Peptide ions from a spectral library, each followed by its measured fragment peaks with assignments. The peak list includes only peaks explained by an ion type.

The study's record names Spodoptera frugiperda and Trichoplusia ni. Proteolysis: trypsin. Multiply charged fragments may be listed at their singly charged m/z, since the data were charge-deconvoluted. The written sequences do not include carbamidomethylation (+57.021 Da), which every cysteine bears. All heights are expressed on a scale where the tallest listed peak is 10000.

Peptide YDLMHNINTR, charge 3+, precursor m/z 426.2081
  (110.07,3315) = imm H
  (112.09,125) = imm R-NH3
  (136.08,10000) = imm Y
  (158.09,240) = y1-NH3
  (175.12,988) = y1
  (188.10,295) = internal NT-CO
  (200.14,201) = internal NI-CO
  (201.12,1665) = internal DL-CO
  (216.10,230) = internal NT
  (228.13,122) = internal NI
  (229.12,562) = internal DL
  (241.11,194) = internal MH-CO
  (251.10,503) = a2
  (252.11,610) = internal HN
  (269.11,683) = internal MH
  (276.17,228) = y2
  (279.10,391) = b2
  (373.18,232) = y3-NH3
  (383.15,142) = internal MHN
  (390.21,654) = y3
  (497.22,135) = internal DLMH
  (503.29,976) = y4
  (600.31,353) = y5-NH3
  (617.34,3005) = y5
  (737.37,626) = y6-NH3
  (754.40,4517) = y6
  (868.41,202) = y7-NH3
  (885.44,1057) = y7
  (1113.55,247) = y9
How sure: high